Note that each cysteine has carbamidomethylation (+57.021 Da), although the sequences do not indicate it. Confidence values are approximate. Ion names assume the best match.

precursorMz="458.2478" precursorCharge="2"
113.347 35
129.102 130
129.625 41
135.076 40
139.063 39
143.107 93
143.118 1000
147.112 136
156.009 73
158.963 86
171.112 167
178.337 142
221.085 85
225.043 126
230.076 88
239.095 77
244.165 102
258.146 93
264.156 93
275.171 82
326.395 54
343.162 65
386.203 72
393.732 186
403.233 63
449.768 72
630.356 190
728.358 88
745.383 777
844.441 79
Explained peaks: 147.112 [y1], 275.171 [y2], 403.233 [y3], 630.356 [y5], 745.383 [y6], 171.112 [b2], 129.102 [y1-H2O], 386.203 [y3-NH3], 728.358 [y6-NH3], 143.118 [a2], 258.146 [a3], 230.076 [int DN], 343.162 [int DNL]
Top hit: AVDNLQQK
Conf.: very high, 99%
Modifications: none | Formula: C38H66N12O14 | Calculated mass: 914.4821 Da | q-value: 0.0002 | Source protein: Lipoprotein (VC_A0421, Q9KME0) | Residues the ladder does not order: A1-V2, N4-L5

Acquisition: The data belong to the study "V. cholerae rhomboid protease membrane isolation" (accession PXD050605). The material is from Vibrio cholerae O1 biovar El Tor str. N16961. Membrane fractions of Vibrio cholerae wild type, a glpG deletion mutant and an rssP insertion mutant were compared by label-free proteomics. The aim was to find proteins that need the rhomboid proteases GlpG or RssP for membrane localization. Experimental condition: strain: N16961; material: membrane fraction; fraction: gel band 10. Digestion enzyme: trypsin. Instrument | Orbitrap Fusion Lumos.